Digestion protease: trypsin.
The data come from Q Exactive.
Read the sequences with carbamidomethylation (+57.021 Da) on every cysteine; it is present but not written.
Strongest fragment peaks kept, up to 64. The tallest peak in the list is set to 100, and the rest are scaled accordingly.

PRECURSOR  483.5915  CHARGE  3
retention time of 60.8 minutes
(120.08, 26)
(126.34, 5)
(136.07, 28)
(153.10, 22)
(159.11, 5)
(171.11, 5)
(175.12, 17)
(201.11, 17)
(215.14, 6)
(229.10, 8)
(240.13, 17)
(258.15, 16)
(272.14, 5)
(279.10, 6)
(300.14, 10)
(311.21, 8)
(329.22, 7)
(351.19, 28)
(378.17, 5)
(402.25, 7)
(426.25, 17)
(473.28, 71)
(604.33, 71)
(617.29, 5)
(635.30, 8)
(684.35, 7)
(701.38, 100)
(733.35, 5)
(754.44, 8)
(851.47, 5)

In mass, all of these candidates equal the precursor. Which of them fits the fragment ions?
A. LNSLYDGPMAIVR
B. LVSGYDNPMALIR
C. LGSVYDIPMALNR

LGSVYDIPMALNR (C). For the b and y ions, the match counts are 1 for A, 2 for B and 9 for C.

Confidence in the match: 99%
Marked peaks:
- 136.07: Imm-Y
- 153.10: b2-H2O
- 171.11: b2
- 175.12: y1
- 201.11: internal PM-CO
- 229.10: internal PM
- 240.13: b3-H2O
- 258.15: b3
- 272.14: y2-NH3
- 279.10: internal YD
- 300.14: internal PMA
- 351.19: y6++
- 378.17: internal VYD
- 402.25: y3
- 473.28: y4
- 604.33: y5
- 617.29: b6-H2O
- 635.30: b6
- 684.35: y6-NH3
- 701.38: y6